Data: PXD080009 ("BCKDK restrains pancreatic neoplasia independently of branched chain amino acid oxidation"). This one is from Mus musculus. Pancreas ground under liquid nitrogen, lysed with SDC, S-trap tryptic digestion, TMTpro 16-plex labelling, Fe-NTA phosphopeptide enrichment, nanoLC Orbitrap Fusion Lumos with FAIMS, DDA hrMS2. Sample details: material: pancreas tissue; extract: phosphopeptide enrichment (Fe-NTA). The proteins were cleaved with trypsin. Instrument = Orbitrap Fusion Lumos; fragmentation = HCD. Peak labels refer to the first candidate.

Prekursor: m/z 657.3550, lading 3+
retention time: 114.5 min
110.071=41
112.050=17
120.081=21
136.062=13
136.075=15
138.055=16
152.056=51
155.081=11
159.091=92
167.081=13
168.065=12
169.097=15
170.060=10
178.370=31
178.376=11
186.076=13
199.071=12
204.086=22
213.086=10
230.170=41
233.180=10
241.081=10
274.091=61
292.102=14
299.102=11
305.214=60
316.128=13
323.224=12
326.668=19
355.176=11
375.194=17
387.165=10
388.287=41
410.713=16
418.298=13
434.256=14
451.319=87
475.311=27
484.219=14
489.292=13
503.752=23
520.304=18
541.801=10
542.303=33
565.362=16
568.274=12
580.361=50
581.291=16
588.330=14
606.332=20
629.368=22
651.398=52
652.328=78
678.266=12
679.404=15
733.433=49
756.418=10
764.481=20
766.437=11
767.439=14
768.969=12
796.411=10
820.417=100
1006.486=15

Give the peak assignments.
- y1, 451.319
- y2, 580.361
- y3, 651.398
- y4, 764.481
- b1, 434.256
- b2, 581.291
- b3, 652.328
- b5, 820.417
- b3-CH4SO, 588.330
- b5-CH4SO, 756.418
- PAW internal, 355.176
- AWE internal, 387.165
- PAWE internal, 484.219
- immonium W, 159.091
- intact tag, 305.214

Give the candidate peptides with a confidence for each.
1) [TMTpro]-EM[Oxidation]APAWEALAEK[TMTpro] | very high, 99%

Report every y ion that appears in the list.
y1, y2, y3 and y4.

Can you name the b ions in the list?
b1, b2, b3 and b5.